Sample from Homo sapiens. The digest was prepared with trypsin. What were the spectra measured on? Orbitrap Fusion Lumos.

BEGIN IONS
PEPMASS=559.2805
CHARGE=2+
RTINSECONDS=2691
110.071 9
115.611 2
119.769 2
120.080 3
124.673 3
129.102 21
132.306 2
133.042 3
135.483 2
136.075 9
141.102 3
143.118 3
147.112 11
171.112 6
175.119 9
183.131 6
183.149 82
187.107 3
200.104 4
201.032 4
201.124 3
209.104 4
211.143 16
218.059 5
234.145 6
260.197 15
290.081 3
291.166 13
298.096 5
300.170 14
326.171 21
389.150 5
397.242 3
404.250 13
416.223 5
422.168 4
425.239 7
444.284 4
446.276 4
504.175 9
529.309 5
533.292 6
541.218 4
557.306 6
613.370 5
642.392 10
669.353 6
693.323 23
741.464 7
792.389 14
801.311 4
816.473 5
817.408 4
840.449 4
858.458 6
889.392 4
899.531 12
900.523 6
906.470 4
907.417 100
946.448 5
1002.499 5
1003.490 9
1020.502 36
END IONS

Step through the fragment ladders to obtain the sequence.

Precursor (2+) at m/z 559.2805: neutral mass 1116.546 Da.

y-ion ladder, read starting at the C-terminus, from H2O plus a proton (19.018):
y1 147.112: +128.094 = K
y2 234.145: +87.033 = S
y3 291.166: +57.021 = G
y4 404.250: +113.084 = L/I
y5 533.292: +129.042 = E
y6 693.323: +160.031 = C(+57.02)
y7 792.389: +99.066 = V
y8 907.417: +115.028 = D
y9 1020.502: +113.085 = L/I
How far from the last y ion to MH+? 97.05 = P

b series | from N-terminus | start H+ (1.007):
b2 211.143: +210.136 = a gap that could be L/I + P
b3 326.171: +115.028 = D
b4 425.239: +99.068 = V

Match: PIDVC(cam)EIGSK, calculated mass 1116.549 Da. The steps do not tell L from I, so the letters chosen there are not shown by the ladders.

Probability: 0.99
Explained peaks: {"y1-H2O": 129.102, "immonium C(cam)": 133.042, "int(IG-CO)": 143.118, "y1": 147.112, "int(IG)": 171.112, "a2": 183.149, "b2": 211.143, "y2": 234.145, "int(C(cam)E)": 290.081, "y3": 291.166, "b3": 326.171, "int(VC(cam)E)": 389.150, "a4": 397.242, "y4": 404.250, "b4": 425.239, "int(DVC(cam)E)": 504.175, "y5": 533.292, "y6": 693.323, "y7": 792.389, "y8": 907.417, "y9-H2O": 1002.499, "y9": 1020.502}